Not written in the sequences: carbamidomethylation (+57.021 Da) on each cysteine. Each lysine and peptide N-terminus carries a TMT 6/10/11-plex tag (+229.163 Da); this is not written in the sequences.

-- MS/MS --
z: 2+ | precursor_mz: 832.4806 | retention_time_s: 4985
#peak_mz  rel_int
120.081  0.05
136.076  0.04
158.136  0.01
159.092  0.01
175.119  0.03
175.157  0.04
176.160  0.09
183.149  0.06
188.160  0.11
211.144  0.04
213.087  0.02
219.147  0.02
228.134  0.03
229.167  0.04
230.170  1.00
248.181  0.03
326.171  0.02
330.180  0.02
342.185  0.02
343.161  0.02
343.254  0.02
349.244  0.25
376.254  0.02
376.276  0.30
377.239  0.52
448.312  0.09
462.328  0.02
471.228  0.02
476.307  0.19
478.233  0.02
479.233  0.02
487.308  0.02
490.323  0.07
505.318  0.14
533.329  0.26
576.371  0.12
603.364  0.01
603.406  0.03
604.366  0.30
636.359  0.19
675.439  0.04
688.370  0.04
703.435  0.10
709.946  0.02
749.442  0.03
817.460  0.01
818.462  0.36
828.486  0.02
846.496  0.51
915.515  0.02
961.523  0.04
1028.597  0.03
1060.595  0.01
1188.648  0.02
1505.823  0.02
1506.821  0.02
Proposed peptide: FVGAVDPIMEK (confident, 99%)
Mods: only the fixed ones; Elemental formula: C71[13C]8H128N14[15N]2O20S; Bond coverage: 10 of 10; Source protein: Argininosuccinate lyase (Asl, Q91YI0); Protein's organism: Mus musculus; Precursor neutral mass: 1662.947 Da
Peak annotations: y1+ +K 376.276; y2+ +E 505.318; y3+ +M 636.359; y4+ +I 749.442; y5+ +P 846.496; y6+ +D 961.523; y7+ +V 1060.595; y9+ +GA 1188.648; b1+ +F 377.239; b2+ +V 476.307; b3+ +G 533.329; b4+ +A 604.366; b5+ +V 703.435; b6+ +D 818.462; b7+ +P 915.515; b8+ +I 1028.597; y2-H2O+ 487.308; y5-H2O+ 828.486; a1+ 349.244; a2+ 448.312; a4+ 576.371; a5+ 675.439; internal PI-CO 183.149; internal PI 211.144; internal DP 213.087; internal VGA 228.134; internal DPI 326.171; internal PIM 342.185; internal GAVD 343.161; internal PIME 471.228; Imm-F 120.081; cleaved tag 230.170

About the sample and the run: Source organism: Mus musculus. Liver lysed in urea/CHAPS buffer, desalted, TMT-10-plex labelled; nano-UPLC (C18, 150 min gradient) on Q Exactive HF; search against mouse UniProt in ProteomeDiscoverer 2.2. The sample: material: liver. Protease for the digest: trypsin. The instrument was Q Exactive HF.